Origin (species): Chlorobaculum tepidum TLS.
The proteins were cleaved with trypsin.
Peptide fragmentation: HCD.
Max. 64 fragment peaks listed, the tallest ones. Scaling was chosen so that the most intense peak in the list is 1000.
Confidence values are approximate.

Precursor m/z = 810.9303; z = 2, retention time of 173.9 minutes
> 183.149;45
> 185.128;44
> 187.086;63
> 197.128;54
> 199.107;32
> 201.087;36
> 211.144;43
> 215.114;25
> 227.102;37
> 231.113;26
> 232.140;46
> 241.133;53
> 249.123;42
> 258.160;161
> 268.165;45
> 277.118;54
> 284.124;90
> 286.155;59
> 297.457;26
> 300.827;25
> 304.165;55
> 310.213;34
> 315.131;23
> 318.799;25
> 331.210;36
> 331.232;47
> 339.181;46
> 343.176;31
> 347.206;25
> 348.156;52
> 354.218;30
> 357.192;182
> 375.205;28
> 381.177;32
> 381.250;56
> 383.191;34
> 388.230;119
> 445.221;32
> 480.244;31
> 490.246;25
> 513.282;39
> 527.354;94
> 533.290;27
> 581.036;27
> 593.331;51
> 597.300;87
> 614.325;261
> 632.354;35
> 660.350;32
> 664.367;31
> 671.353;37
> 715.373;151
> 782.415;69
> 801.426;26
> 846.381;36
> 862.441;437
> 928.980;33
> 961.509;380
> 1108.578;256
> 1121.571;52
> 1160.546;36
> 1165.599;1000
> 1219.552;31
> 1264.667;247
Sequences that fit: {"GIWVGFVFTPEGVGR": 0.99}
Mods: none; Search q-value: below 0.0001; Taxon: Chlorobaculum tepidum; Neutral mass: 1619.846 Da
Fragment matches: y11 1165.599, y8 862.441, y9 961.509, y6 614.325, y10 1108.578, y12 1264.667, b3 357.192, int(WV-CO) 258.160, y7 715.373, y4 388.230, int(PEG) 284.124, y6-NH3 597.300, y14 2+ 782.415, int(WV) 286.155, int(VGF) 304.165, b3-H2O 339.181, y2 232.140, int(FT) 249.123, b5 513.282, int(PE) 227.102, y3 331.210, a6 632.354, int(PEGV) 383.191, b6 660.350, int(TP) 199.107, int(WVG) 343.176, int(FT-H2O) 231.113, y2-NH3 215.114, int(WVGF) 490.246